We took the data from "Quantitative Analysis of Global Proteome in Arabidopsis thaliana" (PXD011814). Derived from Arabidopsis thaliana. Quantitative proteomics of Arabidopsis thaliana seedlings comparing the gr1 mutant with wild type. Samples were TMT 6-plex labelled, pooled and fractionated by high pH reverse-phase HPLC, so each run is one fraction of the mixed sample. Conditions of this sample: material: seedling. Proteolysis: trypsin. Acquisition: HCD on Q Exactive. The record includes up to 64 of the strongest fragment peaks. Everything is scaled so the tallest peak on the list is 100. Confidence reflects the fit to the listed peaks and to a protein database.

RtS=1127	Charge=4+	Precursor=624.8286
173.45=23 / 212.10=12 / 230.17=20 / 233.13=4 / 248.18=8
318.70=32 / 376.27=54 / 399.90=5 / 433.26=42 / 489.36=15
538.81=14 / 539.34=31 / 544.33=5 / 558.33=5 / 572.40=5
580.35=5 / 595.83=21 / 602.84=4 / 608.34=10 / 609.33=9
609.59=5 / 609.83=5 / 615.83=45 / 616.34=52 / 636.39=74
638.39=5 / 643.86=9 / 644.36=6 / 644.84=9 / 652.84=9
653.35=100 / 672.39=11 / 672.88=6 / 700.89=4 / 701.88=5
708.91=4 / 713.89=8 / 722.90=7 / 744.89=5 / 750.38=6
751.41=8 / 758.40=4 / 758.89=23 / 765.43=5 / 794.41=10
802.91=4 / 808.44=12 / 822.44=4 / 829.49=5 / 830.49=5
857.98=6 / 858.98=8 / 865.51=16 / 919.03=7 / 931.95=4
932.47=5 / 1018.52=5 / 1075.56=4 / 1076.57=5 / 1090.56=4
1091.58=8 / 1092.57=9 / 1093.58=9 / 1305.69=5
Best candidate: (tmt)-K(tmt)YDPNNDPNATGDPYK(tmt) 99%
Molecular formula: C102[13C]12H173N24[15N]3O35
Error: -1.9 ppm
Explained intensity: 57%
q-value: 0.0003
Neutral mass: 2495.285 Da
Order taken from the database: K1-D3, P4-N5
Peak assignments: 212.10 -> int. PN | 230.17 -> cleaved tag | 318.70 -> y3 2+ | 376.27 -> y1 | 433.26 -> b3 2+ | 538.81 -> b5 2+ | 539.34 -> y2 | 595.83 -> b6 2+ | 636.39 -> y3 | 644.84 -> b7-NH3 2+ | 653.35 -> b7 2+ | 701.88 -> b8 2+ | 750.38 -> b9-NH3 2+ | 751.41 -> y4 | 758.89 -> b9 2+ | 794.41 -> b10 2+ | 808.44 -> y5 | 865.51 -> b3 | 1076.57 -> y8-H2O | 1305.69 -> b7